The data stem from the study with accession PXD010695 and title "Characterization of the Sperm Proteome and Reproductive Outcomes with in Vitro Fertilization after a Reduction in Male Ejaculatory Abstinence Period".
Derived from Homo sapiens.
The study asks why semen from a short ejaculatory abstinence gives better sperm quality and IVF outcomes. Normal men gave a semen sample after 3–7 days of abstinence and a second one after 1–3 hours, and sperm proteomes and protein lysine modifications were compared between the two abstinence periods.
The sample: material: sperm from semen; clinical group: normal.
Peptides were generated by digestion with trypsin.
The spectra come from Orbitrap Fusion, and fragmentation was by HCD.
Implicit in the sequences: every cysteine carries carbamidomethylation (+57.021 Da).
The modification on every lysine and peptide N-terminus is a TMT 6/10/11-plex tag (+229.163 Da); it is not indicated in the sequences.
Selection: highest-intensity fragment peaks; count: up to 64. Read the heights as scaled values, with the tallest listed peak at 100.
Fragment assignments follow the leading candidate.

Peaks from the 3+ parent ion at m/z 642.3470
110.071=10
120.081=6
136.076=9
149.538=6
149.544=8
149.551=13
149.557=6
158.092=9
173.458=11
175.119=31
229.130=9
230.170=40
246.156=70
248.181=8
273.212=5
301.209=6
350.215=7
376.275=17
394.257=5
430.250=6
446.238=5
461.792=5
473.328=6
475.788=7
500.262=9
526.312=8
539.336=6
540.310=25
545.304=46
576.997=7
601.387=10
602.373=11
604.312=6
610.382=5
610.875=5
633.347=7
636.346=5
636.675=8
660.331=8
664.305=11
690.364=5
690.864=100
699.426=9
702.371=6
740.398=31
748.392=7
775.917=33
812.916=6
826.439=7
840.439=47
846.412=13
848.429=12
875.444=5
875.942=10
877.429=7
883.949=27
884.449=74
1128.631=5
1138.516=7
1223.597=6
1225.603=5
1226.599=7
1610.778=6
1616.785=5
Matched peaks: 175.12 y1 | 246.16 y2 | 446.24 y4 | 545.30 y5 | 660.33 y6 | 846.41 y7 | 1138.52 y9 | 748.39 y10^2 | 812.92 y11^2 | 301.21 b1 | 430.25 b2 | 394.26 b3^2 | 475.79 b4^2 | 540.31 b5^2 | 633.35 b6^2 | 690.86 b7^2 | 740.40 b8^2 | 775.92 b9^2 | 840.44 b10^2 | 158.09 y1-17 | 229.13 y2-17 | 273.21 a1 | 636.35 precursor-18^3 | 136.08 imm Y | 230.17 cleaved tag | 636.68 precursor-18^3+i
Possible identities:
#1 AEKYEWDVAEAR, 99%
Modifications: only the fixed ones; Elemental formula: C81[13C]8H135N19[15N]2O26; Share of listed intensity explained: 59%; Organism: Homo sapiens; Precursor neutral mass: 1924.019 Da; Residues whose order the peaks leave open: none